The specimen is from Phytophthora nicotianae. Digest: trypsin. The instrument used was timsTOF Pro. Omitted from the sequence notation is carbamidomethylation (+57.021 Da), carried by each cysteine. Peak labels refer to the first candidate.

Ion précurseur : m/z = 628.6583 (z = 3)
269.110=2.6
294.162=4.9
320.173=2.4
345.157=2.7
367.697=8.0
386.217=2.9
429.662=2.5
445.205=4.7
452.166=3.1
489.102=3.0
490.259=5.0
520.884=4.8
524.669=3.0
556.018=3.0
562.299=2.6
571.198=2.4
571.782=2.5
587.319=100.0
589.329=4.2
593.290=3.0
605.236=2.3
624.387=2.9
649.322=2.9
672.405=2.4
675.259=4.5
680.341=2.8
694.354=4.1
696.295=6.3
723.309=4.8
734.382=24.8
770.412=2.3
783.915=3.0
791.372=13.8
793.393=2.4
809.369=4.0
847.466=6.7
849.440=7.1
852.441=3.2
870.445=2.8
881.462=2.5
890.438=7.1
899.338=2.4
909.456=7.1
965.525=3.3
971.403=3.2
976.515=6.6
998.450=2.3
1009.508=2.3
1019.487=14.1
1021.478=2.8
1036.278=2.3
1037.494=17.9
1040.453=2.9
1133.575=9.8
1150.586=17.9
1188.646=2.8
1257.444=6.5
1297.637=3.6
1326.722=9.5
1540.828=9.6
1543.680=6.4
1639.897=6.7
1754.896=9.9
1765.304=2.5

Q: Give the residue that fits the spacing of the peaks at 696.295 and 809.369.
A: Delta = 113.074; match: leucine or isoleucine (L/I) (residue mass 113.084).

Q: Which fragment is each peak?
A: 490.259 (y4), 587.319 (y5 +P), 294.162 (y5++), 734.382 (y6 +F), 367.697 (y6++), 847.466 (y7 +I), 976.515 (y8 +E), 1188.646 (y10 +IV), 1540.828 (y13 +TNH), 1639.897 (y14 +V), 1754.896 (y15 +D), 696.295 (b6), 809.369 (b7 +I), 1037.494 (b9 +VE), 1150.586 (b10 +I), 1297.637 (b11 +F), 649.322 (b11++), 791.372 (b7-H2O), 890.438 (b8-H2O), 1019.487 (b9-H2O)

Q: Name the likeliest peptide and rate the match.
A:
#1 EDVTNHIVEIFPDSLR [99%]

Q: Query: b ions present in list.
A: b6, b7, b9, b10 and b11.

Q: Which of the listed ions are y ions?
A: y4, y5, y6, y7, y8, y10, y13, y14 and y15.

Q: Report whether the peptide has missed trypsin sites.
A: No missed cleavages.

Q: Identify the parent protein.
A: DUF445 domain-containing protein (AM587_10002628, A0A0W8CHI8), residues 482 to 497; number of other genes with the same peptide: 4.